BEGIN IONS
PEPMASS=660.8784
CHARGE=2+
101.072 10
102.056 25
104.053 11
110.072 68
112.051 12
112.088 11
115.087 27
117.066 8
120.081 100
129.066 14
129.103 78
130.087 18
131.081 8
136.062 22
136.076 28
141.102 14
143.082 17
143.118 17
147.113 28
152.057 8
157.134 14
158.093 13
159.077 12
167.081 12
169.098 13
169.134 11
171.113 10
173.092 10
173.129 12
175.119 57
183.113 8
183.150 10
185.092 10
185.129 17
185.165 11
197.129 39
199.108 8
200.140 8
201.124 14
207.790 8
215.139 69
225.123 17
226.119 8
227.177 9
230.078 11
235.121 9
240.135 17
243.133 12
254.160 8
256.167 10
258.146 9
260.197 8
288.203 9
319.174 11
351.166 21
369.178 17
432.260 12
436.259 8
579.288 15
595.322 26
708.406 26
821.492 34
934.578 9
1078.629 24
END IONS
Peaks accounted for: 175.119: y1; 319.174: y3; 432.260: y4; 595.322: y5; 708.406: y6; 821.492: y7; 934.578: y8; 1078.629: y10; 243.133: b2; 158.093: y1-NH3; 225.123: b2-H2O; 369.178: b4-H2O; 102.056: a1; 215.139: a2; 240.135: internal-IGS-H2O; 258.146: internal-IGS; 112.088: Imm-R-NH3; 136.076: Imm-Y
Potential peptides: {"EIGSILLYLGSR": "secure"}
Modifications: none
Elemental formula: C60H101N15O18
Monoisotopic mass: 1319.7449 Da
Protein match: assimilatory sulfite reductase (NADPH) (cys-2, Q7RZE3)
Residues: 908-919
Species: Neurospora crassa

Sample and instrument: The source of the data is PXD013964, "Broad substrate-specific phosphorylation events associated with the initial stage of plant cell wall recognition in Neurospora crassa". The analysed material came from Neurospora crassa. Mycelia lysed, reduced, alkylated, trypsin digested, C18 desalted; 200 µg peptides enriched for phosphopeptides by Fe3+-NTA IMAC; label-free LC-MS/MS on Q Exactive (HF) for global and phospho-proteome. Protease: trypsin.